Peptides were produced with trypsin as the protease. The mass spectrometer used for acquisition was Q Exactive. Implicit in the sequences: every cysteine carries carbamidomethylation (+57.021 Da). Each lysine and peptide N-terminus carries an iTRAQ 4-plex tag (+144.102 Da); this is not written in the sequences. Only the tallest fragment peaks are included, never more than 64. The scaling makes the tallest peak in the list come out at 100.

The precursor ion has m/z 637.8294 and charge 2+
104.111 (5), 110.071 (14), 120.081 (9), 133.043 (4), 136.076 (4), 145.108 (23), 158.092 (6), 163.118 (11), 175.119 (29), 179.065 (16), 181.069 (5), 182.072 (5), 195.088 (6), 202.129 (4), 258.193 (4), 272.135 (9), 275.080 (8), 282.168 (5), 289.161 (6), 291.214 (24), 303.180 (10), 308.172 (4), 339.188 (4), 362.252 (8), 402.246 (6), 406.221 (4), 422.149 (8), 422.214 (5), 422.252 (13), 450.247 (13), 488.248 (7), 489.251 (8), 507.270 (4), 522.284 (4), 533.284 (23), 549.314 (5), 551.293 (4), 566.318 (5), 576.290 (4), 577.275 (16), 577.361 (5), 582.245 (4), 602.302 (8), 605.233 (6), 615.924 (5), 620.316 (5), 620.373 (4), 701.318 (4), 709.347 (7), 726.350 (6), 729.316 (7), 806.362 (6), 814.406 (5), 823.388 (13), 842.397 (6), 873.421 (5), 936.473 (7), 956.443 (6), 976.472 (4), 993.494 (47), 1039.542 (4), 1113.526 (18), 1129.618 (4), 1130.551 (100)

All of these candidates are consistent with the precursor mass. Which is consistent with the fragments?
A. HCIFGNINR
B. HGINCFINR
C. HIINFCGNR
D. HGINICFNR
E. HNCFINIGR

B, peptide HGINCFINR. b and y ions matched to peaks: 6 for A, 13 for B, 4 for C, 9 for D and 3 for E.

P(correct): 0.99
Marked peaks:
| m/z | ion |
|---|---|
| 993.494 | y8 |
| 175.119 | y1 |
| 145.108 | whole tag |
| 110.071 | H immonium |
| 823.388 | y6 |
| 120.081 | F immonium |
| 272.135 | y2-17 |
| 422.149 | internal NCF |
| 936.473 | y7 |
| 709.347 | y5 |
| 726.350 | b5 |
| 402.246 | y3 |
| 158.092 | y1-17 |
| 806.362 | y6-17 |
| 289.161 | y2 |
| 873.421 | b6 |
| 549.314 | y4 |
| 282.168 | b1 |
| 566.318 | b4 |
| 976.472 | y8-17 |
| 339.188 | b2 |
| 133.043 | C(cam) immonium |